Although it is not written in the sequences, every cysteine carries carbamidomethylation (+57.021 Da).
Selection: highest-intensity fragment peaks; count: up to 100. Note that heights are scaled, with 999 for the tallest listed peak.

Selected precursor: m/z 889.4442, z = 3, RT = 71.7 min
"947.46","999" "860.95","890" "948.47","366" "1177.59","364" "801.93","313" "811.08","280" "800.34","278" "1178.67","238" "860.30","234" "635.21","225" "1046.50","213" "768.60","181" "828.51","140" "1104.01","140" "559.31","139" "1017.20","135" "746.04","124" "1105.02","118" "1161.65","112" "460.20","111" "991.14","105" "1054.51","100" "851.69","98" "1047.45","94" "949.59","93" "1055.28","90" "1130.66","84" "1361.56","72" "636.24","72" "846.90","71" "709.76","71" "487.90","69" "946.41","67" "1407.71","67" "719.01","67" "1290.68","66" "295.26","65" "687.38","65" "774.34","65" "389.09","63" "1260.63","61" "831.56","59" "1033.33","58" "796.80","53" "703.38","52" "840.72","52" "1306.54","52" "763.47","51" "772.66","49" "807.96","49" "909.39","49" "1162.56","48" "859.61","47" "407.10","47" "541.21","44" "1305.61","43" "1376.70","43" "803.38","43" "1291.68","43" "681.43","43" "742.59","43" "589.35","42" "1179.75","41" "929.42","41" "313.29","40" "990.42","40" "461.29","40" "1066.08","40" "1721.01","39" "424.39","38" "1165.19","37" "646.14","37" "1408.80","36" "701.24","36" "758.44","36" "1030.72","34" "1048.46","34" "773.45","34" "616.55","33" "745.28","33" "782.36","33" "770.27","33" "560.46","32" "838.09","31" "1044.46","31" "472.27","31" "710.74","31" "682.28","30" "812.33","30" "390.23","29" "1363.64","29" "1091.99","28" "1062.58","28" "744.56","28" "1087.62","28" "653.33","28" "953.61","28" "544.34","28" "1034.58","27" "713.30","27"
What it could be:
#1 SPKFVKSGDACIAKMVPSKPMCVE | 0.99
Elemental formula: C115H192N30O34S4; Calculated mass: 2665.3100 Da; Precursor error: +0.3 ppm; Matched intensity: 43%; Backbone bonds with an ion: 14 of 23; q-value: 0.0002; Neutral mass: 2665.311 Da; Stretches of unproven order: S1-P2, S7-G8, A10-I12, K14-M15, P17-S18, P20-M21, C22-E24
Peak assignments: 295.26 b3-H2O, 313.29 b3, 407.10 y3, 460.20 b4, 461.29 b4 iso1, 559.31 b5, 560.46 b5 iso1, 635.21 y5, 636.24 y5 iso1, 653.33 y11²⁺, 681.43 b13²⁺, 687.38 b6, 763.47 y6, 801.93 b15-H2O²⁺, 811.08 b15²⁺, 828.51 y22³⁺, 831.56 b8, 946.41 b9, 947.46 y8, 948.47 y8 iso1, 990.42 y18²⁺, 1046.50 y9, 1047.45 y9 iso1, 1054.51 y19²⁺, 1104.01 y20²⁺, 1130.66 b21²⁺, 1290.68 b12, 1291.68 b12 iso1, 1305.61 y11, 1376.70 y12

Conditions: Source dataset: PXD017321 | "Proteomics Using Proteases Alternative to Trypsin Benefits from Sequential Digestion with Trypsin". Taxon: Schizosaccharomyces pombe OY26. Mass spectrometer LTQ Orbitrap Elite, fragmentation CID. Fragment tolerance: 0.5 m/z.